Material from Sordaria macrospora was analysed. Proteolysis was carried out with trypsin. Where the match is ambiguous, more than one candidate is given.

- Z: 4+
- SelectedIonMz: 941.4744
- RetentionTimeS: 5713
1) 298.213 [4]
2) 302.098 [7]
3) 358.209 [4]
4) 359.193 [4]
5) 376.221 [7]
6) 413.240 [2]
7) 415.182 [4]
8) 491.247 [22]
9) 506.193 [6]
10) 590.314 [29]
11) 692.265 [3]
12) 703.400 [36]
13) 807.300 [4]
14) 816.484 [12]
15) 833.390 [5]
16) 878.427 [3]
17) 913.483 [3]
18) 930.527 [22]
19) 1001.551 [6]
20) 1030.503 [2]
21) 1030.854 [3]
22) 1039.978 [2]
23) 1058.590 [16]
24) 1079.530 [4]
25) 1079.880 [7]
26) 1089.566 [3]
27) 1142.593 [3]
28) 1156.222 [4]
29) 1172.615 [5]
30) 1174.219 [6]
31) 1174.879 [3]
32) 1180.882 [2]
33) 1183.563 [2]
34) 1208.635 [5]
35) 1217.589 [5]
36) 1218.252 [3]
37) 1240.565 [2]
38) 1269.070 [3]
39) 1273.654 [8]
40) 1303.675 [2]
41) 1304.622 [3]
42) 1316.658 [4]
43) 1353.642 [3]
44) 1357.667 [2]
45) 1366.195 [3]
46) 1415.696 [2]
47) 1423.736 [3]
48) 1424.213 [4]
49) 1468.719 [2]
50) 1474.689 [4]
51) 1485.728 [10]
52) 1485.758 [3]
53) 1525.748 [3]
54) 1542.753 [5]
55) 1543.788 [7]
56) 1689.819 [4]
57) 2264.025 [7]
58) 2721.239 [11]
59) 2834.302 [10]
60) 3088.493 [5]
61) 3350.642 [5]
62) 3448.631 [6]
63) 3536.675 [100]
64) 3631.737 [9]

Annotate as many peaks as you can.
376.22 y3 +QTK, 491.25 y4 +D, 590.31 y5 +V, 703.40 y6 +L, 816.48 y7 +L, 930.53 y8 +N, 1001.55 y9 +A, 1058.59 y10 +G, 1172.62 y11 +N, 1273.65 y12 +T, 1485.76 y14 +PD, 1542.75 y15 +G, 1689.82 y16 +F, 3088.49 y28, 3350.64 y30 +DF, 3536.68 y32 +AD, 298.21 b3 +ILA, 413.24 b4 +D, 358.21 y3-H2O, 359.19 y3-NH3, 913.48 y8-NH3, 1468.72 y14-NH3, 1525.75 y15-NH3, 3448.63 y31-NH3, 3631.74 y33-H2O, 302.10 internal ADD, 415.18 internal LADD

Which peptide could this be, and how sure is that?
ILADDFGWDVTDARKIWAFGPDTNGANLLVDQTK
ID confidence: firm, 99%